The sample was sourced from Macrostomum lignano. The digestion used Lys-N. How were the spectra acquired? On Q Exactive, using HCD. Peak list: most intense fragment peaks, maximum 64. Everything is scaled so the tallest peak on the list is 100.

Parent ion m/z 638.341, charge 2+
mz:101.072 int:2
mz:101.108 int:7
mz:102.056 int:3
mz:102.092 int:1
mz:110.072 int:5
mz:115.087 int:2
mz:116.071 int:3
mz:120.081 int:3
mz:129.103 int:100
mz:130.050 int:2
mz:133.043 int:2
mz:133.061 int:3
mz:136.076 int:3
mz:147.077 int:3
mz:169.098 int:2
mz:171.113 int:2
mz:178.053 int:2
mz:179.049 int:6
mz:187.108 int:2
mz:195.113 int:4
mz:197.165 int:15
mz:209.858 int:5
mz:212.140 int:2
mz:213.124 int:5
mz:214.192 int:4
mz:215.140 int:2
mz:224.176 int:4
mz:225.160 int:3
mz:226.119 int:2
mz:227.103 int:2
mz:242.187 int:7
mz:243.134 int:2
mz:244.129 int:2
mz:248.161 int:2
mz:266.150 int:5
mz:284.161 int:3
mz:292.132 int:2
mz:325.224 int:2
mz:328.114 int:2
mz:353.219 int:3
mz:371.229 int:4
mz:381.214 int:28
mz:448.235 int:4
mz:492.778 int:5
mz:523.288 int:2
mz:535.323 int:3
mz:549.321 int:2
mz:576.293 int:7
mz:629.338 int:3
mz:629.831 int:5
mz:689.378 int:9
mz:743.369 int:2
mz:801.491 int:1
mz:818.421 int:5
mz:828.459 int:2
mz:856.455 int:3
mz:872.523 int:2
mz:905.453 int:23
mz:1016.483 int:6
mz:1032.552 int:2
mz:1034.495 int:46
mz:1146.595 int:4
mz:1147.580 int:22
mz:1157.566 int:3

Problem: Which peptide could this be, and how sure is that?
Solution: KIESELQRIC(cam) (99%)

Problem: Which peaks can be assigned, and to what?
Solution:
mz,ion
1034.495,y8
905.453,y7
1147.580,y9
689.378,y5
101.108,a1
576.293,y4
242.187,b2
1016.483,y8-H2O
179.049,y1
492.778,b8^2
818.421,y6
629.831,p-NH3^2
448.235,y3
224.176,b2-H2O
371.229,b3
214.192,a2
225.160,b2-NH3
353.219,b3-H2O
629.338,p-H2O^2
102.056,imm(E)
215.140,int. IE-CO
292.132,y2
549.321,b9^2
243.134,int. IE
101.072,imm(Q)
133.043,imm(C(cam))

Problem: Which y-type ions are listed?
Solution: y1, y2, y3, y4, y5, y6, y7, y8 and y9.

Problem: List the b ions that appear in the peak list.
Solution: b2, b3, b8 and b9.